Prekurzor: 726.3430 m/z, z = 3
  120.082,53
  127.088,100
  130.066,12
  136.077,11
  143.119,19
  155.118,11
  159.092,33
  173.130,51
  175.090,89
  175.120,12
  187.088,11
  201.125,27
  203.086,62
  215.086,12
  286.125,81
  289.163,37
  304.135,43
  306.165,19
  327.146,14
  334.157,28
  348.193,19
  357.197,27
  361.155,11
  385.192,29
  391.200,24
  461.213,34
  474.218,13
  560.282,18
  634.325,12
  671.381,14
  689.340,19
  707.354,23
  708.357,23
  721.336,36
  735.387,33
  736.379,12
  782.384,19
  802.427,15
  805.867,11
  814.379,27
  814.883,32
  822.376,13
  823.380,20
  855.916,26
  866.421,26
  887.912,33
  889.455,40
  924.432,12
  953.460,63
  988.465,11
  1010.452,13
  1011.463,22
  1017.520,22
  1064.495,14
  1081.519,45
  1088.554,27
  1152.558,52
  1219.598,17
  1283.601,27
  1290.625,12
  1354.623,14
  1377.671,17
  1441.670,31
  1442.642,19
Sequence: AMTVFWSAMAQSMTSRPM(ox)K
Posterior probability: 0.99
Lower-ranked matches: n/a
Elemental formula: C93H149N25O27S4
Precursor mass error: +6.2 ppm
Matched intensity: 71%
Observed mass: 2176.007 Da
Residues the ladder does not order: A1-M2, T14-R16, P17-K19
Ions assigned:
  120.082,53 (imm F)
  127.088,100 (?)
  130.066,12 (?)
  136.077,11 (?)
  143.119,19 (?)
  155.118,11 (?)
  159.092,33 (imm W)
  173.130,51 (internal TV-CO)
  175.090,89 (a2)
  175.120,12 (?)
  187.088,11 (?)
  201.125,27 (internal TV)
  203.086,62 (b2)
  215.086,12 (?)
  286.125,81 (b3-H2O)
  289.163,37 (?)
  304.135,43 (b3)
  306.165,19 (?)
  327.146,14 (?)
  334.157,28 (internal FW)
  348.193,19 (internal TVF)
  357.197,27 (?)
  361.155,11 (internal SAMA)
  385.192,29 (b4-H2O)
  391.200,24 (y3)
  461.213,34 (?)
  474.218,13 (?)
  560.282,18 (?)
  634.325,12 (?)
  671.381,14 (?)
  689.340,19 (y13-CH4SO^2)
  707.354,23 (?)
  708.357,23 (?)
  721.336,36 (y13^2)
  735.387,33 (y6)
  736.379,12 (?)
  782.384,19 (y14-CH4SO^2)
  802.427,15 (y7-CH4SO)
  805.867,11 (y14-NH3^2)
  814.379,27 (y14^2)
  814.883,32 (y14^2+i)
  822.376,13 (?)
  823.380,20 (b7)
  855.916,26 (y15-CH4SO^2)
  866.421,26 (y7)
  887.912,33 (y15^2)
  889.455,40 (y8-CH4SO)
  924.432,12 (?)
  953.460,63 (y8)
  988.465,11 (?)
  1010.452,13 (?)
  1011.463,22 (?)
  1017.520,22 (y9-CH4SO)
  1064.495,14 (y9-NH3)
  1081.519,45 (y9)
  1088.554,27 (y10-CH4SO)
  1152.558,52 (y10)
  1219.598,17 (y11-CH4SO)
  1283.601,27 (y11)
  1290.625,12 (?)
  1354.623,14 (y12)
  1377.671,17 (y13-CH4SO)
  1441.670,31 (y13)
  1442.642,19 (b13)

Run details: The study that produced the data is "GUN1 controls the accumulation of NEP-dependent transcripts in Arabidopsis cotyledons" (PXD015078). Taxon: Arabidopsis thaliana. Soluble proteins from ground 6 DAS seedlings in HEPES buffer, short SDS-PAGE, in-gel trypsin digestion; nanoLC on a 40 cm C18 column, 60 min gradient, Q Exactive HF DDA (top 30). The sample: strain: Col-0; genotype: wild type; material: seedlings (cotyledons); treatment: lincomycin; time: 6 days after sowing; extract: soluble protein fraction. The proteins had been digested by trypsin.